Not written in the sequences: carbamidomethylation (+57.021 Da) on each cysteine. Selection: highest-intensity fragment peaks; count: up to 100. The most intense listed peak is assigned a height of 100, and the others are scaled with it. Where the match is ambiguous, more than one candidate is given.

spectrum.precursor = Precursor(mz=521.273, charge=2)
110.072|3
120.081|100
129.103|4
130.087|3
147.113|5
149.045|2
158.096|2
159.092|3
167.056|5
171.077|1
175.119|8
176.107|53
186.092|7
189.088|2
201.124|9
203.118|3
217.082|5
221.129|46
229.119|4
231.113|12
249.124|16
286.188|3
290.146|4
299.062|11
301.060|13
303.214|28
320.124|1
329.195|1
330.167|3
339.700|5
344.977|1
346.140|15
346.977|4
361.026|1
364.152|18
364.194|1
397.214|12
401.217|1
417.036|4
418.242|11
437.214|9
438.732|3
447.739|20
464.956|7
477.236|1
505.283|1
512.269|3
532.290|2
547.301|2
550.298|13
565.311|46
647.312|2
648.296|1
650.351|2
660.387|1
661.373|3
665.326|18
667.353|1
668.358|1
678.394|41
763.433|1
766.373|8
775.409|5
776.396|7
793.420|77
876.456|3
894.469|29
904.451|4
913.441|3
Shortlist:
1. FTDLFDRK 0.99
Mods: none
Molecular formula: C48H72N12O14
Bond coverage: 7 of 7
Species: Homo sapiens
Order not fixed by the main ion series: none
Peak assignments: 120.081 imm(F), 793.420 y6, 565.311 y4, 221.129 a2, 678.394 y5, 894.469 y7, 303.214 y2, 447.739 y7^2+, 364.152 b3, 249.124 b2, 346.140 b3-H2O, 231.113 b2-H2O, 397.214 y6^2+, 418.242 y3, 201.124 int DL-CO, 776.396 y6-NH3, 217.082 int TD, 775.409 y6-H2O, 339.700 y5^2+, 147.113 y1, 129.103 y1-H2O, 229.119 int DL, 512.269 p-H2O^2+, 286.188 y2-NH3, 876.456 y7-H2O, 438.732 y7-H2O^2+, 130.087 y1-NH3, 330.167 int TDL, 661.373 y5-NH3, 189.088 int TD-CO, 532.290 int LFDR, 547.301 y4-H2O, 477.236 b4, 401.217 y3-NH3, 660.387 y5-H2O

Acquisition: The sample derives from Homo sapiens. Note that fragmentation was by HCD.